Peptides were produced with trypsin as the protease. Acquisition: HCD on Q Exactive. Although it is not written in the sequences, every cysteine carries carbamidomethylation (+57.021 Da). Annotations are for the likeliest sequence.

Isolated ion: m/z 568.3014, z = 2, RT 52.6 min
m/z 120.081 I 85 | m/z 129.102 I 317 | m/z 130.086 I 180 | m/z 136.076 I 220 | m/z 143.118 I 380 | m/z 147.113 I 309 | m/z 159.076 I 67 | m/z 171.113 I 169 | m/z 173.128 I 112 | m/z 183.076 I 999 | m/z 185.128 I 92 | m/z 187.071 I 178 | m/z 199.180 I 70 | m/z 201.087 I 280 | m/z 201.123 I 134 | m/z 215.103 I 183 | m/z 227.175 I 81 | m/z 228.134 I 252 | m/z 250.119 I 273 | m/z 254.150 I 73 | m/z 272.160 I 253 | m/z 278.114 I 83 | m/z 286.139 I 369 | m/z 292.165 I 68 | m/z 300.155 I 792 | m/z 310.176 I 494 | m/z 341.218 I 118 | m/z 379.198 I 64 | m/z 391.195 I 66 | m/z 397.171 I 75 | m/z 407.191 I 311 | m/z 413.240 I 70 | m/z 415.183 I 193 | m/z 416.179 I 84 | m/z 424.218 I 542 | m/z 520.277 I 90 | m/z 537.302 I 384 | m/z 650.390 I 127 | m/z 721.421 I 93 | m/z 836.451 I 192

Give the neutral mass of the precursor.
(m/z − 1.00728) × 2 = 1134.588 Da.

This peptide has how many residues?
10 residues in total.

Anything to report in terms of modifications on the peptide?
Reportable modification: yes; acetylation on the N-terminus.

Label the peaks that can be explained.
147.11 -> y1 +K, 310.18 -> y2 +Y, 424.22 -> y3 +N, 537.30 -> y4 +I, 650.39 -> y5 +I, 721.42 -> y6 +A, 836.45 -> y7 +D, 201.09 -> b2 +[Acetyl]-SA, 300.16 -> b3 +V, 415.18 -> b4 +D, 129.10 -> y1-H2O, 130.09 -> y1-NH3, 292.17 -> y2-H2O, 407.19 -> y3-NH3, 520.28 -> y4-NH3, 183.08 -> b2-H2O, 397.17 -> b4-H2O, 272.16 -> a3, 143.12 -> int AV-CO, 159.08 -> int DA-CO, 171.11 -> int AV, 185.13 -> int AI, 187.07 -> int DA, 199.18 -> int II-CO, 215.10 -> int VD, 227.18 -> int II, 228.13 -> int IN, 250.12 -> int NY-CO, 278.11 -> int NY, 286.14 -> int AVD, 341.22 -> int IIN, 391.20 -> int INY, 413.24 -> int DAII, 136.08 -> imm(Y)

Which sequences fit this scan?
[Acetyl]-SAVDAIINYK
Posterior probability: 99%
Could also be: nothing close

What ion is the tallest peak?
m/z 183.076 corresponds to b2-H2O, i.e. the first 2 residues (SA), charge 1+ after loss of water.